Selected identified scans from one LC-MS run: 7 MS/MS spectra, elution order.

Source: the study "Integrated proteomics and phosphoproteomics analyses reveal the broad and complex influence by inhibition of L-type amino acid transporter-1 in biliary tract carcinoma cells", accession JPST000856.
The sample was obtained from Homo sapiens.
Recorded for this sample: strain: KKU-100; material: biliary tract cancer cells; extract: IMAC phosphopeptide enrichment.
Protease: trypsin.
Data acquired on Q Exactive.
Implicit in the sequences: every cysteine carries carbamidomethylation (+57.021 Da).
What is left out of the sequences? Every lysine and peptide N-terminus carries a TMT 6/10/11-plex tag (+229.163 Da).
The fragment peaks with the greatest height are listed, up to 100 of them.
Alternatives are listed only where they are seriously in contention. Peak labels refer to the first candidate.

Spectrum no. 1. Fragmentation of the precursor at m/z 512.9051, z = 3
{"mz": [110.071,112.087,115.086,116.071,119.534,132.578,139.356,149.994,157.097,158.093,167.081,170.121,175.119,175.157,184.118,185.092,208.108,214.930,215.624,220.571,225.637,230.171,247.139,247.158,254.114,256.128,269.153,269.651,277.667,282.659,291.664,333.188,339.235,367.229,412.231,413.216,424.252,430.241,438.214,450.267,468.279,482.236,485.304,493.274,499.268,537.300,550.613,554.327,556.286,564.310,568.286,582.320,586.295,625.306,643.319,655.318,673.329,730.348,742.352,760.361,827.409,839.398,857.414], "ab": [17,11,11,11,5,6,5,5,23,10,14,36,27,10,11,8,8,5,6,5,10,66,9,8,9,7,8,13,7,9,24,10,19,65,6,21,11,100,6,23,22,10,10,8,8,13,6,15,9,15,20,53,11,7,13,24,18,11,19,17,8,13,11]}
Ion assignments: 110.071 H immonium | 112.087 R-NH3 immonium | 157.097 internal PS-CO | 158.093 y1-NH3+ | 167.081 internal PS-H2O | 175.119 y1+ | 184.118 b1++ | 185.092 internal PS | 215.624 y4++ | 225.637 b2-H2O++ | 230.171 tag ion | 256.128 internal PGT | 282.659 b3-H2O++ | 291.664 b3++ | 333.188 y3+ | 339.235 a1+ | 367.229 b1+ | 412.231 y4-H2O+ | 413.216 y4-NH3+ | 430.241 y4+ | 450.267 b2-H2O+ | 468.279 b2+ | 499.268 y5-H3PO4+ | 554.327 a3+ | 564.310 b3-H2O+ | 582.320 b3+ | 586.295 y6-H3PO4+ | 673.329 y7-H3PO4+ | 760.361 y8-H3PO4+ | 857.414 y9-H3PO4+
Candidates, best first: {"HTNPSSSS(+79.97)PGTR": "good, 95%"}
Theoretical neutral mass: 1535.6932 Da | Explained intensity: 65%

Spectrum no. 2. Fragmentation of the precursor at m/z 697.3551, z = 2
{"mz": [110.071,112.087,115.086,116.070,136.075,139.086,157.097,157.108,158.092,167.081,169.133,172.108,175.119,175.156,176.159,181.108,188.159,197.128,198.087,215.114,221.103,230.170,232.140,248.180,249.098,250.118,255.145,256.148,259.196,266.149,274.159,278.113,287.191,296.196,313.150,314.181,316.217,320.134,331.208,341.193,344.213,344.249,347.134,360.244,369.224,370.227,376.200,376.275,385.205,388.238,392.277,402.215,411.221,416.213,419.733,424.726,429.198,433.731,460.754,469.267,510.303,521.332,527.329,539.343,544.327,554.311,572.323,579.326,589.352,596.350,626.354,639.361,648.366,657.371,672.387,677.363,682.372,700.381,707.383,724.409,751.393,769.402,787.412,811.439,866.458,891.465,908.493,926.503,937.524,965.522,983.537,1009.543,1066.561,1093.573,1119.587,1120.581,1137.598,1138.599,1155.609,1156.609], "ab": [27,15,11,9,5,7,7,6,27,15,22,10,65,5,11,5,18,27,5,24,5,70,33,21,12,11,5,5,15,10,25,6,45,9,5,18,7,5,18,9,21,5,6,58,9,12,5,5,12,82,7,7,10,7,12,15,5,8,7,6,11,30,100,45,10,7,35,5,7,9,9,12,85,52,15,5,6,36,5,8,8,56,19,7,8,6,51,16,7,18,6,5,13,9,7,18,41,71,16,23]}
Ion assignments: 112.087 R-NH3 immonium | 157.097 internal VG | 157.108 y1-H2O+ | 158.092 y1-NH3+ | 169.133 internal PV-CO | 175.119 y1+ | 197.128 internal PV | 215.114 y2-NH3+ | 230.170 tag ion | 232.140 y2+ | 259.196 a1+ | 287.191 b1+ | 296.196 internal PVV | 313.150 internal PSQ | 314.181 y3-NH3+ | 331.208 y3+ | 360.244 a2+ | 370.227 b2-H2O+ | 388.238 b2+ | 510.303 y5-NH3+ | 527.329 y5+ | 544.327 a4+ | 554.311 b4-H2O+ | 572.323 b4+ | 596.350 y6-H3PO4+ | 648.366 p-H3PO4++ | 672.387 a5+ | 682.372 b5-H2O+ | 700.381 b5+ | 724.409 y7-H3PO4+ | 769.402 b6-H3PO4+ | 811.439 y8-H3PO4+ | 866.458 b7-H3PO4+ | 908.493 y9-H3PO4+ | 965.522 b8-H3PO4+ | 1009.543 y10-H3PO4+
Candidates, best first: {"GTPSQS(+79.97)PVVGR": "firm, 99%"}
Theoretical neutral mass: 1392.6965 Da | Explained intensity: 55%

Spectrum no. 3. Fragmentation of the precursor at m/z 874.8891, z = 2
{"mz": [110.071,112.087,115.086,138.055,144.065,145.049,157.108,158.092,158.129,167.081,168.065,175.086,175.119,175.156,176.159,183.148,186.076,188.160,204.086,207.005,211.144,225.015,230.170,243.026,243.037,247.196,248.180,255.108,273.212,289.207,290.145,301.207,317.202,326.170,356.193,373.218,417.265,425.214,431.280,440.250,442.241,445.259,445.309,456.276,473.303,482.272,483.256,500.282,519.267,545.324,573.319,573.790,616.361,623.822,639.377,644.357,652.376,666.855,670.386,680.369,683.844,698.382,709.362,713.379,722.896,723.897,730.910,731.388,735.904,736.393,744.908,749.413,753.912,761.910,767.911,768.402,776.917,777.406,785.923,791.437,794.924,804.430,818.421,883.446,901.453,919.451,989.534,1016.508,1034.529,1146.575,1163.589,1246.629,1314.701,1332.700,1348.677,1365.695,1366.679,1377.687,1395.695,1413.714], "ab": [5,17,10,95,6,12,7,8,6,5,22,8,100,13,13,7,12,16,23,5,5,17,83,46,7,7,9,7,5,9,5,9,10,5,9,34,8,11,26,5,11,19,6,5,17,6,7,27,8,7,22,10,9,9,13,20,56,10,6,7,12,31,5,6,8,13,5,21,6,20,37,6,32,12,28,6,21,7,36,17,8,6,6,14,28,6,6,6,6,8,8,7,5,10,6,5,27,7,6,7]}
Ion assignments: 112.087 R-NH3 immonium | 157.108 y1-H2O+ | 158.092 y1-NH3+ | 175.119 y1+ | 230.170 tag ion | 289.207 a1+ | 317.202 b1+ | 356.193 y3-NH3+ | 373.218 y3+ | 417.265 a3+ | 442.241 y4-H3PO4+ | 445.259 b3+ | 545.324 a4+ | 573.319 b4+ | 616.361 a5+ | 644.357 b5+ | 652.376 y6-H3PO4+ | 713.379 b6-H2O+ | 731.388 b6+ | 818.421 b7+ | 901.453 b8-H3PO4+
Candidates, best first: {"SGAQASST(+79.97)PLS(+79.97)PTR": "good, 90%"}
Theoretical neutral mass: 1747.7746 Da | Explained intensity: 33%

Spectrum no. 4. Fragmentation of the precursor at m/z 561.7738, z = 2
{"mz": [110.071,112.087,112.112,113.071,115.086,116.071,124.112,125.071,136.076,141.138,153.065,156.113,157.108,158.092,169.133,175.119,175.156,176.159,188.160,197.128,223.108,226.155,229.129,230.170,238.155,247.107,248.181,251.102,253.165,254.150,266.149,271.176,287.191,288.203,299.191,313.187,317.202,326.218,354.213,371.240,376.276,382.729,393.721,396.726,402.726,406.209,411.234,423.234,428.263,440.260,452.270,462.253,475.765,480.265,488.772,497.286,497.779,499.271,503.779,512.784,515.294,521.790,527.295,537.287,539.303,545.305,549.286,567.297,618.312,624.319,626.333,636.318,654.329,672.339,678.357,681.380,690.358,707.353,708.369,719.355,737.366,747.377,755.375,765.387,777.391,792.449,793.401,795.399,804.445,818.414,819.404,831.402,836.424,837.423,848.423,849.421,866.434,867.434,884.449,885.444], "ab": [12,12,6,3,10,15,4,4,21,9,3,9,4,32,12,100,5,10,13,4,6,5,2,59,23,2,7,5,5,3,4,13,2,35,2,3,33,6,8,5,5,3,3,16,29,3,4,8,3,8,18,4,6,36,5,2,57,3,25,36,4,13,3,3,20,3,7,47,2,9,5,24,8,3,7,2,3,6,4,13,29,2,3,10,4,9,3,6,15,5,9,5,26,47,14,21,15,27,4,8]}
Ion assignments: 112.087 R-NH3 immonium | 136.076 Y immonium | 157.108 y1-H2O+ | 158.092 y1-NH3+ | 175.119 y1+ | 230.170 tag ion | 271.176 y2-NH3+ | 288.203 y2+ | 317.202 b1+ | 371.240 y3-H3PO4+ | 452.270 a2+ | 462.253 b2-H2O+ | 480.265 b2+ | 512.784 p-H3PO4++ | 539.303 a3+ | 545.305 y5-H3PO4+ | 549.286 b3-H2O+ | 567.297 b3+ | 626.333 a4+ | 636.318 b4-H2O+ | 654.329 b4+ | 708.369 y6-H3PO4+ | 737.366 b5-H3PO4+
Candidates, best first: {"SYSST(+79.97)LR": "firm, 98%"}
Theoretical neutral mass: 1121.5321 Da | Explained intensity: 45%

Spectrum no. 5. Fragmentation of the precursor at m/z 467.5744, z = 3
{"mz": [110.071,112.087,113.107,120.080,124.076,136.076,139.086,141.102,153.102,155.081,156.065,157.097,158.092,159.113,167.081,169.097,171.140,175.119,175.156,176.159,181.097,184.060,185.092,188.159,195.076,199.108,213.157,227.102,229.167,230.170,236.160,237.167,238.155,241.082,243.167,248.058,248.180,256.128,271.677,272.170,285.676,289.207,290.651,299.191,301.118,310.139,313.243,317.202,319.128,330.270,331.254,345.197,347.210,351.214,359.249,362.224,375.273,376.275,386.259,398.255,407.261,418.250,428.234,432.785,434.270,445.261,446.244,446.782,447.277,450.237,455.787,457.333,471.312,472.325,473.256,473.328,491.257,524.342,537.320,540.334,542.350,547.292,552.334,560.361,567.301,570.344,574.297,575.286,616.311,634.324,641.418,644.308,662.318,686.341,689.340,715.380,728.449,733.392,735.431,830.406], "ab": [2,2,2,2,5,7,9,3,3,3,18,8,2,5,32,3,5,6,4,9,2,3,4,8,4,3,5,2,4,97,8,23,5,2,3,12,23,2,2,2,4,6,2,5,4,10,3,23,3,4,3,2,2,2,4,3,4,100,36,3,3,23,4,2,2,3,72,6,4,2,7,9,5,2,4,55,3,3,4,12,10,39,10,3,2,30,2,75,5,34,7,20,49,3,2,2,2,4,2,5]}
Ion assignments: 230.170 tag ion | 237.167 y2++ | 271.677 y3-H3PO4++ | 289.207 a1+ | 317.202 b1+ | 359.249 y1-NH3+ | 376.275 y1+ | 418.250 a2+ | 428.234 b2-H2O+ | 446.244 b2+ | 473.328 y2+ | 542.350 y3-H3PO4+ | 547.292 a3+ | 575.286 b3+ | 634.324 a4+ | 641.418 y4-H3PO4+ | 644.308 b4-H2O+ | 662.318 b4+ | 728.449 y5-H3PO4+ | 830.406 b6-H3PO4+
Candidates, best first: {"SEESVS(+79.97)PK": "firm, 99%"}
Theoretical neutral mass: 1399.7002 Da | Explained intensity: 59%

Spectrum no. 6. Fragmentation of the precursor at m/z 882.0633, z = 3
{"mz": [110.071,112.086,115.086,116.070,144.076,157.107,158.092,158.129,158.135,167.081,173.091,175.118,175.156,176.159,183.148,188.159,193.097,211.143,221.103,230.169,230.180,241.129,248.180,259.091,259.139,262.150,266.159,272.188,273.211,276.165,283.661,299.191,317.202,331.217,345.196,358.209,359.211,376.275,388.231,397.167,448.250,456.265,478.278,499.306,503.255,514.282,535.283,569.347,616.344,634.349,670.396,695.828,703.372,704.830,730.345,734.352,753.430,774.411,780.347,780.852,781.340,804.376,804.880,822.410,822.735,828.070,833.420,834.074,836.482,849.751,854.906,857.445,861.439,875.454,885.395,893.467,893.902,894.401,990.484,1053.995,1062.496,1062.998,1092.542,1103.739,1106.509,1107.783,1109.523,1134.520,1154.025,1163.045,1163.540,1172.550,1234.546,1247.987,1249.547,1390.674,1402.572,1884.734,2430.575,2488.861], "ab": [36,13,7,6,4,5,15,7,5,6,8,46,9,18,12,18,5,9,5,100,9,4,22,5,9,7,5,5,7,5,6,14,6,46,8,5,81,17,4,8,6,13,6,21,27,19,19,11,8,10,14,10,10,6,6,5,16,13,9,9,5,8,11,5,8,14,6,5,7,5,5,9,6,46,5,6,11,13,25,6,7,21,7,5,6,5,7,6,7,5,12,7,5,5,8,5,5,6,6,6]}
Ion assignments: 110.071 H immonium | 112.086 R-NH3 immonium | 157.107 y1-H2O+ | 158.092 y1-NH3+ | 175.118 y1+ | 230.169 tag ion | 259.139 y2-NH3+ | 276.165 y2+ | 331.217 a1+ | 359.211 b1+ | 448.250 y4+ | 456.265 b2+ | 535.283 y5+ | 569.347 b3+ | 616.344 y6-H2O+ | 634.349 y6+ | 670.396 b4+ | 695.828 y13-H3PO4++ | 703.372 y7-H3PO4+ | 753.430 b5-CH4SO+ | 774.411 y8-H3PO4+ | 875.454 y9-H3PO4+ | 990.484 y10-H3PO4+ | 1092.542 b8-CH4SO+ | 1234.546 y12-H3PO4+
Candidates, best first: {"EPLTM(+15.99)HSDREDDTAS(+79.97)VSTATR": "firm, 98%"}
Theoretical neutral mass: 2643.1686 Da | Explained intensity: 48%

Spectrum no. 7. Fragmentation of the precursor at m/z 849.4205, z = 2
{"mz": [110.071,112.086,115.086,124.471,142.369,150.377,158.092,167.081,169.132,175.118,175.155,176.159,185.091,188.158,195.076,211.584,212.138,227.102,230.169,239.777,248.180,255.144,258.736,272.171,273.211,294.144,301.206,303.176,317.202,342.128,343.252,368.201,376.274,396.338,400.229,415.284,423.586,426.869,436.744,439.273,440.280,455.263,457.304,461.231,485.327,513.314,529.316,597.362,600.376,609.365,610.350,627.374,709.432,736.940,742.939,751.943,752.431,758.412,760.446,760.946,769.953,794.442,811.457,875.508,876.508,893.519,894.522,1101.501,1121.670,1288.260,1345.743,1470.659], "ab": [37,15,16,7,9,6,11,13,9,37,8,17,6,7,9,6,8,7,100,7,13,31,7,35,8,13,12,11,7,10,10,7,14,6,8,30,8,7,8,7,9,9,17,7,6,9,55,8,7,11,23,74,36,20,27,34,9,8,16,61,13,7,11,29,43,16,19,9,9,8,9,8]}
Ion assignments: 112.086 R-NH3 immonium | 158.092 y1-NH3+ | 175.118 y1+ | 230.169 tag ion | 255.144 y2-NH3+ | 272.171 y2+ | 273.211 a1+ | 301.206 b1+ | 400.229 y3+ | 440.280 b2-NH3+ | 457.304 b2+ | 513.314 y4+ | 627.374 b4-H3PO4+ | 709.432 y6+ | 875.508 y8-H3PO4+
Candidates, best first: {"ARST(+79.97)PS(+79.97)PVLQPR": "good, 85%", "ARS(+79.97)TPS(+79.97)PVLQPR": "speculative, 10%"}
Theoretical neutral mass: 1696.8266 Da | Explained intensity: 36%